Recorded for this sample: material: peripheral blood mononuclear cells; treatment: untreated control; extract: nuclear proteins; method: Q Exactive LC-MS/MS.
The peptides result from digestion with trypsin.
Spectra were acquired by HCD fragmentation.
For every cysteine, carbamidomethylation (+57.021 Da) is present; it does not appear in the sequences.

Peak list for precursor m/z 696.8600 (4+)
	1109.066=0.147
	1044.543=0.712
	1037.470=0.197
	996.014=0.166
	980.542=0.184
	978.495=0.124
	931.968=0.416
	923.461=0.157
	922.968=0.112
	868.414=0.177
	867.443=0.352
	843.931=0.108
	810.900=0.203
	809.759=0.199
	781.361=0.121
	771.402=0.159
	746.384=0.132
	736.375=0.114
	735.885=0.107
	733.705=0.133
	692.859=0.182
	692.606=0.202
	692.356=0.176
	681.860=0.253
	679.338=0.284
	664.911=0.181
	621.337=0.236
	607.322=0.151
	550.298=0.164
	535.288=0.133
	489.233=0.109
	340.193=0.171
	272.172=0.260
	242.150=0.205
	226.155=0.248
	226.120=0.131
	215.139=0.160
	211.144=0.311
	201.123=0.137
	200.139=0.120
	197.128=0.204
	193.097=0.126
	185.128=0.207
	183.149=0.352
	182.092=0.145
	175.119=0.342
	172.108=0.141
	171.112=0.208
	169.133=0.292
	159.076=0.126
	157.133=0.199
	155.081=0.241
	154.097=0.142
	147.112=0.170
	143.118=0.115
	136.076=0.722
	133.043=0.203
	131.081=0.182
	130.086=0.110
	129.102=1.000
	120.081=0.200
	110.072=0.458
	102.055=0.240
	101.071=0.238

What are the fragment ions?
y1 +R 175.119
y5 607.322
y6 +E 736.375
y8 +KN 978.495
y11²⁺ +LRD 681.860
y12²⁺ +E 746.384
y13²⁺ +E 810.900
y14²⁺ +L 867.443
y15²⁺ +E 931.968
y16²⁺ +K 996.014
y17²⁺ +P 1044.543
y18²⁺ +E 1109.066
y20³⁺ +PL 809.759
y15-H2O²⁺ 922.968
y15-NH3²⁺ 923.461
b2-H2O 182.092
b6-H2O 550.298
b7-H2O 679.338
a1 101.071
a2 172.108
precursor-H2O⁴⁺ 692.356
precursor-NH3⁴⁺ 692.606
imm E 102.055
precursor-NH3⁴⁺+i 692.859

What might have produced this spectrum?
QAASPLEPKELEELRDKNESLTMR
Est. probability: 99%